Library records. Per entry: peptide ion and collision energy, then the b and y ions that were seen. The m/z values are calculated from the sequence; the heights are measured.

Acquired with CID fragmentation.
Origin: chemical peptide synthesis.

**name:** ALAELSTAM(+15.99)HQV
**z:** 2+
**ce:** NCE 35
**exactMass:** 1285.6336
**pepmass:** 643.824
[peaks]
185.13(3) [b2]  246.14(2) [y2]  256.17(8) [b3]  383.20(17) [y3]  385.21(27) [b4]
395.18(1) [y7++]  451.72(8) [y8++]  498.29(43) [b5]  516.24(5) [y9++]  521.26(2) [b10++]
530.24(53) [y4]  551.76(36) [y10++]  585.28(59) [b11++]  585.32(59) [b6]  601.28(33) [y5]
608.31(5) [y11++]  686.37(7) [b7]  702.32(41) [y6]  757.41(11) [b8]  789.36(100) [y7]
902.44(35) [y8]  904.44(12) [b9]  1031.48(12) [y9]  1041.50(4) [b10]  1102.52(12) [y10]
1169.56(1) [b11]

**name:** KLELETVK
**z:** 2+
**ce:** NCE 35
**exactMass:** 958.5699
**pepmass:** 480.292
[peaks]
147.11(25) [y1]  242.19(8) [b2]  246.18(4) [y2]  295.18(6) [y5++]  307.18(3) [b5++]
347.23(9) [y3]  357.71(11) [b6++]  359.70(9) [y6++]  371.23(11) [b3]  407.24(7) [b7++]
416.24(15) [y7++]  476.27(2) [y4]  484.31(3) [b4]  589.36(18) [y5]  613.36(8) [b5]
714.40(11) [b6]  718.40(38) [y6]  813.47(58) [b7]  831.48(100) [y7]

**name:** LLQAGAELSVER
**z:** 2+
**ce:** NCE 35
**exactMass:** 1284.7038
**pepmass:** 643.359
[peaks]
227.18(9) [b2]  304.16(11) [y2]  355.23(29) [b3]  366.70(1) [y6++]  402.22(1) [y7++]
403.23(21) [y3]  426.27(26) [b4]  430.73(1) [y8++]  466.25(19) [y9++]  483.29(8) [b5]
490.26(58) [y4]  530.28(86) [y10++]  554.33(18) [b6]  586.82(13) [y11++]  603.35(40) [y5]
683.37(14) [b7]  732.39(49) [y6]  796.46(23) [b8]  803.43(30) [y7]  860.45(100) [y8]
883.49(12) [b9]  931.48(85) [y9]  982.56(2) [b10]  1059.54(31) [y10]  1111.60(5) [b11]
1172.63(1) [y11]

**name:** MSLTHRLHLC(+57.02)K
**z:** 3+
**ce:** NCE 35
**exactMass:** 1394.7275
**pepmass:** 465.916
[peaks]
147.11(1) [y1]  219.08(5) [b2]  279.15(1) [y4++]  307.14(2) [y2]  332.16(1) [b3]
363.69(1) [b6++]  413.74(4) [y6++]  420.23(4) [y3]  420.23(4) [b7++]  433.21(1) [b4]
482.27(11) [y7++]  488.76(2) [b8++]  532.79(26) [y8++]  545.30(3) [b9++]  557.29(2) [y4]
570.27(1) [b5]  589.33(56) [y9++]  625.32(6) [b10++]  632.85(100) [y10++]  670.37(1) [y5]
726.37(1) [b6]  826.47(1) [y6]  839.46(1) [b7]  963.53(1) [y7]  976.51(1) [b8]
1064.58(1) [y8]